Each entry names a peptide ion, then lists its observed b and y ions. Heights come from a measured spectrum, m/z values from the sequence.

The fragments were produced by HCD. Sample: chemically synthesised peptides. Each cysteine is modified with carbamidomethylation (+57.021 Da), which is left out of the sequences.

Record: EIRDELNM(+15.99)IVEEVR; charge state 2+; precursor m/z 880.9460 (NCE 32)
274.187 Th / 9999 [y2], 816.425 Th / 8183 [y13^2], 175.119 Th / 4545 [y1], 403.230 Th / 2727 [y3], 514.262 Th / 2727 [b4], 399.235 Th / 1817 [b3], 532.273 Th / 1817 [y4], 631.341 Th / 1817 [y5], 643.305 Th / 1817 [b5], 1487.705 Th / 1817 [b12],
615.313 Th / 909 [b10^2], 744.425 Th / 909 [y6], 870.432 Th / 909 [b7], 1229.620 Th / 909 [b10], 1358.662 Th / 909 [b11]

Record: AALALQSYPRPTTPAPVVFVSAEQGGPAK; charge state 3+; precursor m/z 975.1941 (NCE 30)
844.416 Th / 9999 [y9], 1053.571 Th / 9101 [y21^2], 1090.553 Th / 8798 [y11], 327.203 Th / 7402 [b4], 256.166 Th / 7201 [b3], 1178.618 Th / 6801 [y23^2], 943.484 Th / 6000 [y10], 1242.648 Th / 5497 [y24^2], 1189.621 Th / 4899 [y12], 1135.102 Th / 3701 [y22^2],
1538.833 Th / 3601 [b15], 1299.190 Th / 3501 [y25^2], 757.384 Th / 3200 [y8], 440.287 Th / 3100 [b5], 1385.742 Th / 2700 [y14], 917.515 Th / 2500 [b18^2], 429.246 Th / 2199 [y5], 818.441 Th / 2099 [b8], 686.347 Th / 1999 [y7], 693.375 Th / 1999 [y14^2],
315.203 Th / 1899 [y3], 557.304 Th / 1899 [y6], 1334.708 Th / 1800 [y26^2], 1370.743 Th / 1600 [b13], 372.224 Th / 1500 [y4], 568.345 Th / 1200 [b6], 1071.595 Th / 1200 [b10], 655.377 Th / 800 [b7], 769.920 Th / 800 [b15^2], 867.981 Th / 800 [b17^2],
1553.832 Th / 400 [y16], 143.081 Th / 300 [b2], 147.113 Th / 300 [y1], 777.420 Th / 300 [y16^2], 991.049 Th / 300 [b19^2], 1005.044 Th / 300 [y20^2], 1288.690 Th / 300 [y13], 1734.954 Th / 300 [b17]

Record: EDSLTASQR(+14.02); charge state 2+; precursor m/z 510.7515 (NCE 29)
576.310 Th / 9999 [y5], 475.262 Th / 5400 [y4], 404.225 Th / 3401 [y3], 776.426 Th / 3000 [y7], 689.394 Th / 1400 [y6], 245.077 Th / 1200 [b2], 332.109 Th / 1200 [b3], 189.135 Th / 1100 [y1], 317.193 Th / 600 [y2], 891.453 Th / 400 [y8],
288.659 Th / 100 [y5^2]

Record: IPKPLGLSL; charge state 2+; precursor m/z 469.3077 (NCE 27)
412.766 Th / 9999 [y8^2], 824.524 Th / 7499 [y8], 219.134 Th / 4599 [y2], 719.481 Th / 3701 [b7], 606.397 Th / 2400 [b6], 599.376 Th / 2199 [y6], 806.513 Th / 2199 [b8], 727.471 Th / 1899 [y7], 132.102 Th / 1800 [y1], 403.760 Th / 1200 [b8^2],
211.144 Th / 600 [b2], 339.239 Th / 400 [b3], 549.376 Th / 400 [b5], 436.292 Th / 300 [b4], 360.244 Th / 200 [b7^2]

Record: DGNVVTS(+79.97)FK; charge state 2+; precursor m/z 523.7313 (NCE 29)
287.099 Th / 9999 [b3], 661.296 Th / 9501 [y5], 147.113 Th / 3798 [y1], 760.364 Th / 3601 [y6], 386.167 Th / 3100 [b4], 562.227 Th / 2800 [y4], 173.056 Th / 2099 [b2], 294.181 Th / 1700 [y2], 461.180 Th / 1200 [y3], 874.407 Th / 600 [y7]

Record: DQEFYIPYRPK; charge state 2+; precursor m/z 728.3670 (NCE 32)
660.383 Th / 9999 [y5], 244.093 Th / 4299 [b2], 373.135 Th / 4199 [b3], 936.530 Th / 3100 [y7], 773.467 Th / 2700 [y6], 1083.599 Th / 1899 [y8], 520.204 Th / 1600 [b4], 1212.641 Th / 1200 [y9], 683.267 Th / 700 [b5], 244.166 Th / 400 [y2],
400.267 Th / 300 [y3], 563.330 Th / 300 [y4], 147.113 Th / 200 [y1], 330.695 Th / 100 [y5^2], 796.351 Th / 100 [b6]